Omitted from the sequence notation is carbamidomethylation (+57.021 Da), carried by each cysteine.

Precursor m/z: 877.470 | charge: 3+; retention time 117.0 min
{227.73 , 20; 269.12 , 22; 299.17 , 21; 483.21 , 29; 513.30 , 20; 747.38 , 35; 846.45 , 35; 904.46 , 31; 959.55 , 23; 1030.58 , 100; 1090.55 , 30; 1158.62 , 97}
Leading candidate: AAVVAEHPALADILPRCAVMVDGVR [60%]
What each peak is:
846.45 b9
959.55 b10
1030.58 b11

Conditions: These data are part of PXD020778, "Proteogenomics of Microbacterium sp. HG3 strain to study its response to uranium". The sample was taken from Microbacterium sp. Sample conditions: strain: HG3. Protein cleavage by trypsin. Spectra were acquired on Q Exactive HF.